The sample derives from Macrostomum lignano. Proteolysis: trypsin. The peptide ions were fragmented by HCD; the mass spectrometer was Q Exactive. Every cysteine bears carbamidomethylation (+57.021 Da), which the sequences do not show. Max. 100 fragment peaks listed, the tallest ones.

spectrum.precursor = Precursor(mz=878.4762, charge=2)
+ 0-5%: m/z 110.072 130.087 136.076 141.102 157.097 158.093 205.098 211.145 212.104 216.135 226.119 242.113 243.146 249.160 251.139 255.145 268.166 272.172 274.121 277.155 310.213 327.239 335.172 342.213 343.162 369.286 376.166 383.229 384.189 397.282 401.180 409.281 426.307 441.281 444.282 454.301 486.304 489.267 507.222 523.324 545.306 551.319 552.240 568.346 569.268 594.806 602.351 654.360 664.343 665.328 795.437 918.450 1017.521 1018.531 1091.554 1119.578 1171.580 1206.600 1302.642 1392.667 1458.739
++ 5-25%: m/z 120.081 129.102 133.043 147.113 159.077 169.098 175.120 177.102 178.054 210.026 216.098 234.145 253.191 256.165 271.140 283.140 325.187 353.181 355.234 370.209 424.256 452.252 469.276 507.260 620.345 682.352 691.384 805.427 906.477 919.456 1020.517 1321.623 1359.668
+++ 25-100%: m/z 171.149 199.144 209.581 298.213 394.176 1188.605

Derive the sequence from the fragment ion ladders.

A neutral mass of 1754.938 Da follows from the precursor at m/z 878.4762 with charge 2+.

y ladder, read from the C-terminal end, beginning with water plus a proton (19.018):
y1 147.113: +128.095 = K
y2 234.145: +87.032 = S
y3 394.176: +160.031 = C(+57.02)
y4 507.260: +113.084 = L/I
y5 620.345: +113.085 = L/I
y6 691.384: +71.039 = A
y7 805.427: +114.043 = N
y8 906.477: +101.050 = T
y9 1020.517: +114.040 = N
y10 1091.554: +71.037 = A
y11 1188.605: +97.051 = P
y12 1302.642: +114.037 = N
y13 1359.668: +57.026 = G
y14 1458.739: +99.071 = V
From the final y ion to the full peptide (MH+): 297.21 = residues not identified by this step

Reading from the N-terminal end, the b series starts at a proton (1.007):
b2 199.144: +198.137 = possibly V + V
b3 298.213: +99.069 = V
b4 397.282: +99.069 = V
b5 454.301: +57.019 = G
b6 568.346: +114.045 = N

Putting the steps together: [198.137 Da]VVGNPANTNALLCSK. This is not a full sequence. L is written for L/I.

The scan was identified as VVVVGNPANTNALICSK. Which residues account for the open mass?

Gap 198.137 -> VV (198.137)
Total: 1754.935 Da calculated, 1754.938 Da from the precursor.

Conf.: 0.99
Identified fragments: 147.113 = y1, 234.145 = y2, 394.176 = y3, 507.260 = y4, 620.345 = y5, 691.384 = y6, 805.427 = y7, 906.477 = y8, 1020.517 = y9, 1091.554 = y10, 1188.605 = y11, 594.806 = y11++, 1302.642 = y12, 1359.668 = y13, 1458.739 = y14, 199.144 = b2, 298.213 = b3, 397.282 = b4, 454.301 = b5, 568.346 = b6, 129.102 = y1-H2O, 130.087 = y1-NH3, 216.135 = y2-H2O, 376.166 = y3-H2O, 1171.580 = y11-NH3, 551.319 = b6-NH3, 1119.578 = b12-NH3, 171.149 = a2, 369.286 = a4, 426.307 = a5, 141.102 = internal PA-CO, 157.097 = internal VG, 169.098 = internal PA, 212.104 = internal NP, 216.098 = internal NT, 256.165 = internal VVG, 271.140 = internal VGN, 274.121 = internal IC, 283.140 = internal NPA, 355.234 = internal VVVG, 370.209 = internal VVGN, 384.189 = internal PANT, 401.180 = internal ANTN, 569.268 = internal PANTNA, 133.043 = immonium C(cam)